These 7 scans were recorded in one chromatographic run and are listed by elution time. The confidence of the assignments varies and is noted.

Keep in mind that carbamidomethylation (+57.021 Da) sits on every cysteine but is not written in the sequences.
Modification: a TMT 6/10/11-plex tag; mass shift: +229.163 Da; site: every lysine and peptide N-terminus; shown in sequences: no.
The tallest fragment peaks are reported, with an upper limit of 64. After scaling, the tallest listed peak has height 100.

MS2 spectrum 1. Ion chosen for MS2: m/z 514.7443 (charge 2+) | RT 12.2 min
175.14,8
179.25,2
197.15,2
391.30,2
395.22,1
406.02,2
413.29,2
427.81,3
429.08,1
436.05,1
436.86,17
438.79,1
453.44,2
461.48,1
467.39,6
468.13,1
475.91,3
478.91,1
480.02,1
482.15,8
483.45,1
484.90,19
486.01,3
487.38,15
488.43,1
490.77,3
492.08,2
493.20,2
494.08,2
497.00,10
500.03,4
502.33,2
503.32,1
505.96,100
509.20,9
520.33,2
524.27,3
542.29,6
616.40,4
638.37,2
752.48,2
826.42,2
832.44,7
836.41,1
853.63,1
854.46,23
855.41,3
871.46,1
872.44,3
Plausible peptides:
- AADESER and a sodium ion in place of a proton (+21.982 Da), position not fixed by the fragments, high, 90%
Precursor neutral mass: 1027.474 Da
Annotation:
175.14,8 (y1)
179.25,2 (n/a)
197.15,2 (n/a)
391.30,2 (y3)
395.22,1 (n/a)
406.02,2 (n/a)
413.29,2 (n/a)
427.81,3 (n/a)
429.08,1 (n/a)
436.05,1 (n/a)
436.86,17 (n/a)
438.79,1 (n/a)
453.44,2 (n/a)
461.48,1 (n/a)
467.39,6 (n/a)
468.13,1 (n/a)
475.91,3 (n/a)
478.91,1 (n/a)
480.02,1 (n/a)
482.15,8 (n/a)
483.45,1 (n/a)
484.90,19 (n/a)
486.01,3 (n/a)
487.38,15 (b3)
488.43,1 (b3 isotope)
490.77,3 (n/a)
492.08,2 (n/a)
493.20,2 (n/a)
494.08,2 (n/a)
497.00,10 (n/a)
500.03,4 (n/a)
502.33,2 (n/a)
503.32,1 (n/a)
505.96,100 (p-H2O++)
509.20,9 (n/a)
520.33,2 (n/a)
524.27,3 (y4-H2O)
542.29,6 (y4)
616.40,4 (n/a)
638.37,2 (b4)
752.48,2 (n/a)
826.42,2 (n/a)
832.44,7 (n/a)
836.41,1 (n/a)
853.63,1 (n/a)
854.46,23 (b6)
855.41,3 (b6 isotope)
871.46,1 (n/a)
872.44,3 (n/a)

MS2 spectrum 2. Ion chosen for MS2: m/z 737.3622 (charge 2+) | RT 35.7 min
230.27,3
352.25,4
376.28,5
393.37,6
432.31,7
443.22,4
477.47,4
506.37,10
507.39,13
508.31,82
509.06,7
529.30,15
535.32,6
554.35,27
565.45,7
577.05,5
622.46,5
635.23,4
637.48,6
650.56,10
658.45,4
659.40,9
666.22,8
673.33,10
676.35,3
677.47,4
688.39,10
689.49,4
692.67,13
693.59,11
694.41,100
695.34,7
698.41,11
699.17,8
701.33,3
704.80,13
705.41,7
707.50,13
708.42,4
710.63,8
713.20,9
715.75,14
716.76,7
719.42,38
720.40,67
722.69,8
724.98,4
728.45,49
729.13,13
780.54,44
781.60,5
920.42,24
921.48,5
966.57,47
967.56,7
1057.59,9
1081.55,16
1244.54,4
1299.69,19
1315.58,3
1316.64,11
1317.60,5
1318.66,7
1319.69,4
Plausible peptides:
- YN[Deamidated]GEPEHIER, very high, 99%
Intensity explained: 54%
Taxon: Homo sapiens
Precursor neutral mass: 1472.710 Da
Order not shown by the fragments: P5-E6, I8-E9
Annotation:
230.27,3 (n/a)
352.25,4 (n/a)
376.28,5 (n/a)
393.37,6 (b1)
432.31,7 (n/a)
443.22,4 (n/a)
477.47,4 (n/a)
506.37,10 (n/a)
507.39,13 (n/a)
508.31,82 (b2)
509.06,7 (n/a)
529.30,15 (b7++)
535.32,6 (n/a)
554.35,27 (y4)
565.45,7 (b3)
577.05,5 (n/a)
622.46,5 (n/a)
635.23,4 (n/a)
637.48,6 (n/a)
650.56,10 (b9++)
658.45,4 (n/a)
659.40,9 (n/a)
666.22,8 (n/a)
673.33,10 (n/a)
676.35,3 (b4-H2O)
677.47,4 (b4-NH3)
688.39,10 (n/a)
689.49,4 (n/a)
692.67,13 (n/a)
693.59,11 (n/a)
694.41,100 (b4)
695.34,7 (b4 isotope)
698.41,11 (n/a)
699.17,8 (n/a)
701.33,3 (n/a)
704.80,13 (n/a)
705.41,7 (n/a)
707.50,13 (n/a)
708.42,4 (n/a)
710.63,8 (n/a)
713.20,9 (n/a)
715.75,14 (n/a)
716.76,7 (n/a)
719.42,38 (n/a)
720.40,67 (n/a)
722.69,8 (n/a)
724.98,4 (n/a)
728.45,49 (p-H2O++)
729.13,13 (n/a)
780.54,44 (y6)
781.60,5 (y6 isotope)
920.42,24 (b6)
921.48,5 (b6 isotope)
966.57,47 (y8)
967.56,7 (y8 isotope)
1057.59,9 (b7)
1081.55,16 (y9)
1244.54,4 (n/a)
1299.69,19 (b9)
1315.58,3 (n/a)
1316.64,11 (n/a)
1317.60,5 (n/a)
1318.66,7 (n/a)
1319.69,4 (n/a)

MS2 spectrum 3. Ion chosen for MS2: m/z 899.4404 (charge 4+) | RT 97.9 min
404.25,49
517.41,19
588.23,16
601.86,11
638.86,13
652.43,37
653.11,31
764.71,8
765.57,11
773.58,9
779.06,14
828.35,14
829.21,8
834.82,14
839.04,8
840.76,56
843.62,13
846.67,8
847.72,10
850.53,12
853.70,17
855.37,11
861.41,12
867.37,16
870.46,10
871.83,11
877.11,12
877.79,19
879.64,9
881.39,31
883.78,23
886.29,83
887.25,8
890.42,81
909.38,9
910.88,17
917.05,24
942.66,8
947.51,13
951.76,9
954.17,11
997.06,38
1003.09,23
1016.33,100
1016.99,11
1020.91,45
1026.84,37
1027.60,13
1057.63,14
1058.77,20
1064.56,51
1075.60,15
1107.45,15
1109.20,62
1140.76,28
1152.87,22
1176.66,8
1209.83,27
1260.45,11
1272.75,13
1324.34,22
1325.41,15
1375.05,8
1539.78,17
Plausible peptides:
- EIEESKEPGVEDTEWSNTQTEEAIQTR as its M+1 isotope, low, 55%
- EIEESKEPGVEDTEWSN[Deamidated]TQTEEAIQTR, very low, 25%
- none of these, very low, 20%
A deamidated peptide is hard to tell from a heavier isotope of the unmodified one.
Precursor neutral mass: 3593.732 Da (M+1 peak)
Annotation for the first candidate:
404.25,49 (y3)
517.41,19 (y4)
588.23,16 (y5)
601.86,11 (n/a)
638.86,13 (n/a)
652.43,37 (b7++)
653.11,31 (n/a)
764.71,8 (n/a)
765.57,11 (n/a)
773.58,9 (n/a)
779.06,14 (b10++)
828.35,14 (y7-H2O)
829.21,8 (y7-H2O isotope)
834.82,14 (n/a)
839.04,8 (n/a)
840.76,56 (n/a)
843.62,13 (b11++)
846.67,8 (y7 or y14++)
847.72,10 (n/a)
850.53,12 (n/a)
853.70,17 (n/a)
855.37,11 (n/a)
861.41,12 (n/a)
867.37,16 (n/a)
870.46,10 (n/a)
871.83,11 (n/a)
877.11,12 (n/a)
877.79,19 (n/a)
879.64,9 (n/a)
881.39,31 (n/a)
883.78,23 (n/a)
886.29,83 (n/a)
887.25,8 (n/a)
890.42,81 (n/a)
909.38,9 (n/a)
910.88,17 (n/a)
917.05,24 (n/a)
942.66,8 (b13-H2O++)
947.51,13 (y8)
951.76,9 (b13++)
954.17,11 (n/a)
997.06,38 (n/a)
1003.09,23 (n/a)
1016.33,100 (b14++)
1016.99,11 (n/a)
1020.91,45 (n/a)
1026.84,37 (n/a)
1027.60,13 (n/a)
1057.63,14 (n/a)
1058.77,20 (n/a)
1064.56,51 (n/a)
1075.60,15 (y9)
1107.45,15 (n/a)
1109.20,62 (b15++)
1140.76,28 (n/a)
1152.87,22 (b16++)
1176.66,8 (y10)
1209.83,27 (b17++)
1260.45,11 (b18++)
1272.75,13 (n/a)
1324.34,22 (b19++)
1325.41,15 (n/a)
1375.05,8 (b20++)
1539.78,17 (n/a)

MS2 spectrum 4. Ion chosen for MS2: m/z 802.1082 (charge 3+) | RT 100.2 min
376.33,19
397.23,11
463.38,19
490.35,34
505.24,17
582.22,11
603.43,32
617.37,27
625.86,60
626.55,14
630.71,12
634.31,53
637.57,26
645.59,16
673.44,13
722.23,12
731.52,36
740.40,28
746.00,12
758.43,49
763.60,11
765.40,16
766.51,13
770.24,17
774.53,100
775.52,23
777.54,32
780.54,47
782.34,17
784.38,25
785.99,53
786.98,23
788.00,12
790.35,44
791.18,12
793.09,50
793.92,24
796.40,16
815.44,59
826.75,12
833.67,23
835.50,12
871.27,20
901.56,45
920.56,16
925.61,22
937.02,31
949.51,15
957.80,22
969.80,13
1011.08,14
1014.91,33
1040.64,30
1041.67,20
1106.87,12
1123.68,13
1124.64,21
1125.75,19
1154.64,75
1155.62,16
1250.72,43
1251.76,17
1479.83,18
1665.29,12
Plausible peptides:
- GIGMGLGPGGQPIDANHLNK, very high, 99%
Intensity explained: 38%
Taxon: Homo sapiens
Precursor neutral mass: 2403.303 Da
Order not shown by the fragments: G1-L6, P8-Q11, A15-H17
Annotation:
376.33,19 (y1)
397.23,11 (n/a)
463.38,19 (y6++)
490.35,34 (y2)
505.24,17 (n/a)
582.22,11 (n/a)
603.43,32 (y3)
617.37,27 (a5 or b12-H2O++)
625.86,60 (n/a)
626.55,14 (b12++)
630.71,12 (n/a)
634.31,53 (n/a)
637.57,26 (n/a)
645.59,16 (n/a)
673.44,13 (n/a)
722.23,12 (n/a)
731.52,36 (b14-H2O++)
740.40,28 (y4 or b14++)
746.00,12 (n/a)
758.43,49 (b6)
763.60,11 (n/a)
765.40,16 (n/a)
766.51,13 (n/a)
770.24,17 (n/a)
774.53,100 (n/a)
775.52,23 (n/a)
777.54,32 (n/a)
780.54,47 (n/a)
782.34,17 (n/a)
784.38,25 (n/a)
785.99,53 (n/a)
786.98,23 (n/a)
788.00,12 (n/a)
790.35,44 (n/a)
791.18,12 (n/a)
793.09,50 (n/a)
793.92,24 (n/a)
796.40,16 (p-H2O+++)
815.44,59 (b7)
826.75,12 (n/a)
833.67,23 (n/a)
835.50,12 (n/a)
871.27,20 (n/a)
901.56,45 (b17++)
920.56,16 (n/a)
925.61,22 (y6)
937.02,31 (n/a)
949.51,15 (n/a)
957.80,22 (n/a)
969.80,13 (n/a)
1011.08,14 (n/a)
1014.91,33 (b19++)
1040.64,30 (y7)
1041.67,20 (y7 isotope)
1106.87,12 (n/a)
1123.68,13 (n/a)
1124.64,21 (n/a)
1125.75,19 (n/a)
1154.64,75 (b11)
1155.62,16 (b11 isotope)
1250.72,43 (y9)
1251.76,17 (n/a)
1479.83,18 (b14)
1665.29,12 (n/a)

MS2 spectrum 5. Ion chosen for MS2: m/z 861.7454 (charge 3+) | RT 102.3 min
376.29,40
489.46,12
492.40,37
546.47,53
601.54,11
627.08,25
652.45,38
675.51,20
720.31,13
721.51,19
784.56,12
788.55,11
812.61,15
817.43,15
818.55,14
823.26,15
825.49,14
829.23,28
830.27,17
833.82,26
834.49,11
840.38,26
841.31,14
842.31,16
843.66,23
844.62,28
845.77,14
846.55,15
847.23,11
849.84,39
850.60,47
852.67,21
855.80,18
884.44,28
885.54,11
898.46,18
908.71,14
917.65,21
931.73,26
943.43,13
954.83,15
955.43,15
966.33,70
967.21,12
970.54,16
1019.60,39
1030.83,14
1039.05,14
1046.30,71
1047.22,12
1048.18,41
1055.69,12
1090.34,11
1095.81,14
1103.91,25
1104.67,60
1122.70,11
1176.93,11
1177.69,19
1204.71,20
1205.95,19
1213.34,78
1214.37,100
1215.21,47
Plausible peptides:
- NENTEGS[Phospho]PQEDGVELEGLK, high, 90%
Intensity explained: 30%
Taxon: Homo sapiens
Precursor neutral mass: 2582.214 Da
Order not shown by the fragments: N1-E5, G6-G12
Annotation:
376.29,40 (y1)
489.46,12 (y2)
492.40,37 (n/a)
546.47,53 (y3)
601.54,11 (n/a)
627.08,25 (n/a)
652.45,38 (n/a)
675.51,20 (y4)
720.31,13 (n/a)
721.51,19 (n/a)
784.56,12 (b12++)
788.55,11 (y5)
812.61,15 (n/a)
817.43,15 (b5)
818.55,14 (n/a)
823.26,15 (n/a)
825.49,14 (n/a)
829.23,28 (p-H3PO4+++)
830.27,17 (n/a)
833.82,26 (b13++)
834.49,11 (n/a)
840.38,26 (n/a)
841.31,14 (n/a)
842.31,16 (n/a)
843.66,23 (n/a)
844.62,28 (n/a)
845.77,14 (n/a)
846.55,15 (n/a)
847.23,11 (n/a)
849.84,39 (b14-H3PO4++)
850.60,47 (n/a)
852.67,21 (n/a)
855.80,18 (n/a)
884.44,28 (n/a)
885.54,11 (n/a)
898.46,18 (b14++)
908.71,14 (n/a)
917.65,21 (y6)
931.73,26 (n/a)
943.43,13 (b7-H3PO4)
954.83,15 (n/a)
955.43,15 (n/a)
966.33,70 (n/a)
967.21,12 (n/a)
970.54,16 (b16-H3PO4++)
1019.60,39 (b16++)
1030.83,14 (n/a)
1039.05,14 (n/a)
1046.30,71 (n/a)
1047.22,12 (n/a)
1048.18,41 (b17++)
1055.69,12 (b18-H3PO4++ or y8-H2O)
1090.34,11 (n/a)
1095.81,14 (n/a)
1103.91,25 (n/a)
1104.67,60 (b18++)
1122.70,11 (n/a)
1176.93,11 (n/a)
1177.69,19 (n/a)
1204.71,20 (n/a)
1205.95,19 (n/a)
1213.34,78 (n/a)
1214.37,100 (n/a)
1215.21,47 (n/a)

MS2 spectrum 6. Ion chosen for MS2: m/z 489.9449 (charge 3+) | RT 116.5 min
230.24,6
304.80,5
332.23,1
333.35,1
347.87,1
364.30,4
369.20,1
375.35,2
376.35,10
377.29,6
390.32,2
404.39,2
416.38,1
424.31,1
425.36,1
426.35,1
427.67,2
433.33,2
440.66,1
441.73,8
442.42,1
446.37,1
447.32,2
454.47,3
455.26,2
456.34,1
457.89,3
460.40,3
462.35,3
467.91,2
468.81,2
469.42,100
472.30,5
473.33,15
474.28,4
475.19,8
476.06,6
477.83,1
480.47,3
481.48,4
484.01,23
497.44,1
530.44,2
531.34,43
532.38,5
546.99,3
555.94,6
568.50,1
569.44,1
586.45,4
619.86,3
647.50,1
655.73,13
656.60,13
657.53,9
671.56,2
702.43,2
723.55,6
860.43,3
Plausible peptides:
- WDLSELPK plus a sodium ion in place of a proton (+21.982 Da), site not determined, high, 90%
Taxon: Homo sapiens
Precursor neutral mass: 1466.813 Da
Annotation:
230.24,6 (n/a)
304.80,5 (n/a)
332.23,1 (n/a)
333.35,1 (n/a)
347.87,1 (n/a)
364.30,4 (n/a)
369.20,1 (n/a)
375.35,2 (n/a)
376.35,10 (y1)
377.29,6 (n/a)
390.32,2 (n/a)
404.39,2 (n/a)
416.38,1 (n/a)
424.31,1 (n/a)
425.36,1 (n/a)
426.35,1 (n/a)
427.67,2 (n/a)
433.33,2 (n/a)
440.66,1 (n/a)
441.73,8 (b5++)
442.42,1 (n/a)
446.37,1 (n/a)
447.32,2 (n/a)
454.47,3 (n/a)
455.26,2 (n/a)
456.34,1 (n/a)
457.89,3 (n/a)
460.40,3 (n/a)
462.35,3 (n/a)
467.91,2 (n/a)
468.81,2 (n/a)
469.42,100 (y6++)
472.30,5 (n/a)
473.33,15 (y2)
474.28,4 (y2 isotope)
475.19,8 (n/a)
476.06,6 (n/a)
477.83,1 (n/a)
480.47,3 (n/a)
481.48,4 (n/a)
484.01,23 (p-H2O+++)
497.44,1 (n/a)
530.44,2 (n/a)
531.34,43 (b2)
532.38,5 (b2 isotope)
546.99,3 (b7++)
555.94,6 (n/a)
568.50,1 (n/a)
569.44,1 (n/a)
586.45,4 (y3)
619.86,3 (n/a)
647.50,1 (n/a)
655.73,13 (n/a)
656.60,13 (n/a)
657.53,9 (n/a)
671.56,2 (n/a)
702.43,2 (n/a)
723.55,6 (n/a)
860.43,3 (n/a)

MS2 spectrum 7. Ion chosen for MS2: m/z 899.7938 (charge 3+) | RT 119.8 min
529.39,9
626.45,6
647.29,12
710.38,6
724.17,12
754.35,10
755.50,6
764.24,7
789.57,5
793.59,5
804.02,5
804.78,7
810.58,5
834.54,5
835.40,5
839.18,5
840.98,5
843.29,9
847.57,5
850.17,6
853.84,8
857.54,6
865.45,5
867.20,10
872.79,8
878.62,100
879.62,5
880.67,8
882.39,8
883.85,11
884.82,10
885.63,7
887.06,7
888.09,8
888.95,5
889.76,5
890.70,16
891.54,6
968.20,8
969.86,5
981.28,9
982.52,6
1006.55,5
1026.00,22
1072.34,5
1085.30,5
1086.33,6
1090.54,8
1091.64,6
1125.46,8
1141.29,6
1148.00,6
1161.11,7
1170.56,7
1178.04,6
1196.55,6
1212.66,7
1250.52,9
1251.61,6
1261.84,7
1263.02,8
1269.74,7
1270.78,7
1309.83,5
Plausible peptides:
- ILGLQVQQAEHCSIQ[Deamidated]DAQAAMR, low, 40%
- ILGLQVQ[Deamidated]QAEHCSIQDAQAAMR, very low, 20%
- ILGLQ[Deamidated]VQQAEHCSIQDAQAAMR, very low, 10%
- ILGLQVQQ[Deamidated]AEHCSIQDAQAAMR, very low, 10%
- none of these, very low, 20%
The fragments leave the site open.
Taxon: Homo sapiens
Precursor neutral mass: 2696.360 Da
Annotation for the first candidate:
529.39,9 (n/a)
626.45,6 (n/a)
647.29,12 (y6)
710.38,6 (n/a)
724.17,12 (b11++)
754.35,10 (b5)
755.50,6 (b5 isotope)
764.24,7 (n/a)
789.57,5 (n/a)
793.59,5 (n/a)
804.02,5 (b12++)
804.78,7 (n/a)
810.58,5 (n/a)
834.54,5 (n/a)
835.40,5 (n/a)
839.18,5 (n/a)
840.98,5 (n/a)
843.29,9 (n/a)
847.57,5 (b13++)
850.17,6 (n/a)
853.84,8 (n/a)
857.54,6 (n/a)
865.45,5 (n/a)
867.20,10 (n/a)
872.79,8 (n/a)
878.62,100 (n/a)
879.62,5 (n/a)
880.67,8 (n/a)
882.39,8 (n/a)
883.85,11 (n/a)
884.82,10 (n/a)
885.63,7 (n/a)
887.06,7 (n/a)
888.09,8 (n/a)
888.95,5 (n/a)
889.76,5 (n/a)
890.70,16 (n/a)
891.54,6 (n/a)
968.20,8 (n/a)
969.86,5 (n/a)
981.28,9 (n/a)
982.52,6 (n/a)
1006.55,5 (n/a)
1026.00,22 (b16++)
1072.34,5 (n/a)
1085.30,5 (n/a)
1086.33,6 (n/a)
1090.54,8 (n/a)
1091.64,6 (n/a)
1125.46,8 (b18++)
1141.29,6 (n/a)
1148.00,6 (n/a)
1161.11,7 (b19++)
1170.56,7 (n/a)
1178.04,6 (y21++)
1196.55,6 (b20++)
1212.66,7 (n/a)
1250.52,9 (n/a)
1251.61,6 (n/a)
1261.84,7 (n/a)
1263.02,8 (n/a)
1269.74,7 (n/a)
1270.78,7 (n/a)
1309.83,5 (b10)

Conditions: Material from Homo sapiens was analysed. Cleaved with trypsin. Data were collected with CID fragmentation on Orbitrap Fusion Lumos. MS2 resolution: low (0.5 m/z tolerance).